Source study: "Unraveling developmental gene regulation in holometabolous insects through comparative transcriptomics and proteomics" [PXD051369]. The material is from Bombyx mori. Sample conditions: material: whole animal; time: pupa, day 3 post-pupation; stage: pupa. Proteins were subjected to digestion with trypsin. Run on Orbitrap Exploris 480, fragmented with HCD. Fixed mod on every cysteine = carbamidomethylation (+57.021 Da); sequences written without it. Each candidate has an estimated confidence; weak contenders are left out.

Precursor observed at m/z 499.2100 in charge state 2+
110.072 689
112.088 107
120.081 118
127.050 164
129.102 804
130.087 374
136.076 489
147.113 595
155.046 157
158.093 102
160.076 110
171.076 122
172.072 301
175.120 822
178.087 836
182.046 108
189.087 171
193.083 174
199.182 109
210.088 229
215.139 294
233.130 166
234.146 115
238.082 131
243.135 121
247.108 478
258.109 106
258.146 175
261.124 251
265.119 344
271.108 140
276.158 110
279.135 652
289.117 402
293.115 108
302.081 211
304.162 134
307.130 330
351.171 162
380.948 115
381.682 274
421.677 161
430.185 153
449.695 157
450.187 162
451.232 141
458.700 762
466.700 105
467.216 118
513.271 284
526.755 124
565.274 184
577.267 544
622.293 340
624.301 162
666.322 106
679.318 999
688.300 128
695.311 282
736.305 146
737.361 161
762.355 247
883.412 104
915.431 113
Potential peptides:
1) GNM(ox)GGNFER (99%)
Cleavages seen: 7 of 8
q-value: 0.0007
Protein: Uncharacterized protein (A0A8R2M5H8)
Species: Bombyx mori
Order taken from the database: G1-N2
Peak labels:
mz,ion
112.09,immonium R-17
120.08,immonium F
155.05,b2-17
158.09,y1-17
172.07,b2
175.12,y1
302.08,b3-17
304.16,y2
451.23,y3
467.22,p-64^2+
565.27,y4
622.29,y5
679.32,y6
762.36,y7-64